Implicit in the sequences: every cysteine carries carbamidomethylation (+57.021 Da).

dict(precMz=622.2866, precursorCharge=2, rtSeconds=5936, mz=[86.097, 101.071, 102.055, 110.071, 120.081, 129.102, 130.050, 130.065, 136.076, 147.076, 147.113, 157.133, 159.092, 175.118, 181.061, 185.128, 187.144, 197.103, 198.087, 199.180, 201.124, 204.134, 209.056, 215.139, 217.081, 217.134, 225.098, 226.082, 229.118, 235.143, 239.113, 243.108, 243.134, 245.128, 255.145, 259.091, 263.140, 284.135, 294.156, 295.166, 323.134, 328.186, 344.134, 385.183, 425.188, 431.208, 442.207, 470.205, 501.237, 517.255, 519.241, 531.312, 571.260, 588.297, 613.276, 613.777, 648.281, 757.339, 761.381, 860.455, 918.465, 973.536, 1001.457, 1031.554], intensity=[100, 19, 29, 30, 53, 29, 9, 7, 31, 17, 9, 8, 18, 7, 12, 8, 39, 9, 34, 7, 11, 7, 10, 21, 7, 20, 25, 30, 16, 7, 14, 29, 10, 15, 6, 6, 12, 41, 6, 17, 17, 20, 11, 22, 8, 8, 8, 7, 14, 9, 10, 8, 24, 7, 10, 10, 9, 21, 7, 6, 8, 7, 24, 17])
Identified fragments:
| m/z | ion |
|---|---|
| 147.076 | y1 +Q |
| 284.135 | y2 +H |
| 385.183 | y3 +T |
| 571.260 | y4 +W |
| 757.339 | y5 +W |
| 1001.457 | y7 +PF |
| 501.237 | y7++ |
| 243.108 | b2 +QN |
| 130.050 | y1-NH3 |
| 225.098 | b2-H2O |
| 226.082 | b2-NH3 |
| 323.134 | b3-NH3 |
| 470.205 | b4-NH3 |
| 101.071 | a1 |
| 613.276 | p-H2O++ |
| 613.777 | p-NH3++ |
| 431.208 | internal PFW |
| 110.071 | H immonium |
| 120.081 | F immonium |
| 159.092 | W immonium |
Best candidate: QNPFWWTHQ
Reliability: almost certain, 99%
Modified residues: none | Elemental formula: C60H74N16O14 | Monoisotopic mass: 1242.5570 Da | Cleavages seen: 6 of 8 | Protein match: MPN domain-containing protein (NEMVEDRAFT_v1g185061, A7S335) | Species: Nematostella vectensis | Observed mass: 1242.559 Da | Cleavage: one end was not made by the enzyme | Residues whose order the peaks leave open: Q1-N2, P3-F4

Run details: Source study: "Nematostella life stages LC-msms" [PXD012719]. This sample is of Nematostella vectensis origin. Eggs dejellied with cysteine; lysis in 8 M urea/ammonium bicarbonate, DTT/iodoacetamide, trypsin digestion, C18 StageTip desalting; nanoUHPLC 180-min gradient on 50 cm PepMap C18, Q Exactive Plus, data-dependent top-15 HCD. Digest: trypsin. The fragmentation method was HCD.